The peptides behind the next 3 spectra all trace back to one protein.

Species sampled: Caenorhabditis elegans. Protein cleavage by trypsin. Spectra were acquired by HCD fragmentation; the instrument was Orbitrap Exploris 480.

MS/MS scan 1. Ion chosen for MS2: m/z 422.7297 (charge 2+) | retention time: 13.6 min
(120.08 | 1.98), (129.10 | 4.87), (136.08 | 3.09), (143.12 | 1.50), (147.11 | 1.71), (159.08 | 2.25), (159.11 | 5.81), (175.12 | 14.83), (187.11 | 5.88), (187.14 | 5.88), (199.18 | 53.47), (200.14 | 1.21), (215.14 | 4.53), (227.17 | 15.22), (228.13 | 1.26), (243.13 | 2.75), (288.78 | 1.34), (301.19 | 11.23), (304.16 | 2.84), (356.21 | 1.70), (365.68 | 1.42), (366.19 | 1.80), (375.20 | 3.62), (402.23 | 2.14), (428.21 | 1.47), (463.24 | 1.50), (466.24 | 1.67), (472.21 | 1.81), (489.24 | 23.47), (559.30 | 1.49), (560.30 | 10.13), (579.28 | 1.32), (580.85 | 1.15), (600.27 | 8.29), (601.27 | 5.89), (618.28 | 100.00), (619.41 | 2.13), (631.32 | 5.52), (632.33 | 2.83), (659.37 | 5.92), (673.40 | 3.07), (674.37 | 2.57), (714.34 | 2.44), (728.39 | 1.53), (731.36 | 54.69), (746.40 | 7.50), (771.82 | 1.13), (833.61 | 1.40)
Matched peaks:
- 175.12: y1 +R
- 304.16: y2 +E
- 375.20: y3 +A
- 489.24: y4 +N
- 618.28: y5 +E
- 731.36: y6 +L
- 366.19: y6++
- 227.17: b2 +IL
- 600.27: y5-H2O
- 714.34: y6-NH3
- 199.18: a2
- 215.14: int(LE-CO)
- 243.13: int(LE)
- 428.21: int(LENA)
Assignment: ILENAER (prob. 99%)

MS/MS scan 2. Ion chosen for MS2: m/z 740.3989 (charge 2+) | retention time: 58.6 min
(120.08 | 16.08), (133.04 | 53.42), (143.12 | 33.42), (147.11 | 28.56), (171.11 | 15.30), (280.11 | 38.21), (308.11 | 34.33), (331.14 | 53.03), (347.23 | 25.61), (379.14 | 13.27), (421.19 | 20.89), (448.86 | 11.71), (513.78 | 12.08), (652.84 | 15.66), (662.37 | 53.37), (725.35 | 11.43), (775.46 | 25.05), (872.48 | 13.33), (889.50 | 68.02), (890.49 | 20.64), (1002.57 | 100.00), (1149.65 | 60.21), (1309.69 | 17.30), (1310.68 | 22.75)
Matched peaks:
- 147.11: y1 +K
- 347.23: y3 +SL
- 662.37: y6 +SDL
- 775.46: y7 +L
- 889.50: y8 +N
- 1002.57: y9 +L
- 1149.65: y10 +F
- 1309.69: y11 +C(cam)
- 171.11: b2 +VA
- 331.14: b3 +C(cam)
- 872.48: y8-NH3
- 143.12: a2
- 280.11: int(C(cam)F-CO)
- 308.11: int(C(cam)F)
- 421.19: int(C(cam)FL)
- 120.08: imm. F
- 133.04: imm. C(cam)
Assignment: VAC(cam)FLNLSDLSLK (prob. 99%)

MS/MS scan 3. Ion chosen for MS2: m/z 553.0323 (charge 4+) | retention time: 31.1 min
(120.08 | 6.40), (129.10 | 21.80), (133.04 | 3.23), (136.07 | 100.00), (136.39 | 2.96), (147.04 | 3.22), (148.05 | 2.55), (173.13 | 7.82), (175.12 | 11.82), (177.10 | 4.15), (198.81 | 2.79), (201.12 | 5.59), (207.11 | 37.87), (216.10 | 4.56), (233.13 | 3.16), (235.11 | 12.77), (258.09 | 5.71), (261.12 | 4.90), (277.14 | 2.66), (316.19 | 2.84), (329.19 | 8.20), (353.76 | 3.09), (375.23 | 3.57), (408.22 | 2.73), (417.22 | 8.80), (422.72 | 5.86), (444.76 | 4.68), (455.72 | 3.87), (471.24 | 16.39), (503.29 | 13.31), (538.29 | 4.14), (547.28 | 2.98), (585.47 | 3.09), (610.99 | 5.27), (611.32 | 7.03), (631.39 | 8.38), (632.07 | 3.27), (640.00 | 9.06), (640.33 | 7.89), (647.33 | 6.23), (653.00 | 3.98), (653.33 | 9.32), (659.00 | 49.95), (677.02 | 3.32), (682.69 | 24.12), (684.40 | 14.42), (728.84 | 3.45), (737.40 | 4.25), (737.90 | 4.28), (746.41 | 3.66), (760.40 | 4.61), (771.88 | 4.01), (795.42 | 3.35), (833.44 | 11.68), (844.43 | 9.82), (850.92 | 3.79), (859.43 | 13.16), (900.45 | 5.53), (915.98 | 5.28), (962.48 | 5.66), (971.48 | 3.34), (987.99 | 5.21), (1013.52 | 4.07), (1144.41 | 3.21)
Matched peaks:
- 175.12: y1 +R
- 375.23: y3 +TV
- 503.29: y4 +Q
- 631.39: y5 +K
- 316.19: y5++
- 746.41: y6 +D
- 833.44: y7 +S
- 417.22: y7++
- 962.48: y8 +E
- 538.29: y9++ +L
- 737.40: y12++ +RIE
- 859.43: y14++ +ED
- 915.98: y15++ +I
- 610.99: y15+++
- 640.00: y16+++ +S
- 987.99: y17++ +G
- 659.00: y17+++
- 682.69: y18+++ +A
- 235.11: b2 +YA
- 408.22: y7-H2O++
- 850.92: y14-NH3++
- 207.11: a2
- 173.13: int(SI-CO)
- 201.12: int(SI)
- 216.10: int(AGS)
- 136.07: imm. Y
- 611.32: y15+++ iso1
- 737.90: y12++ iso1
Assignment: YAGSIEDRIELESDKQTVR (prob. 99%)

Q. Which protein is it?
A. Probable DNA polymerase delta small subunit (F12F6.7, Q19366).

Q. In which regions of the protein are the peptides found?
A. ILENAER (48-54), YAGSIEDRIELESDKQTVR (118-136), VACFLNLSDLSLK (431-443).

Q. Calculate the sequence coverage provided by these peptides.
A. Sequence coverage: 39/451 residues, 9%.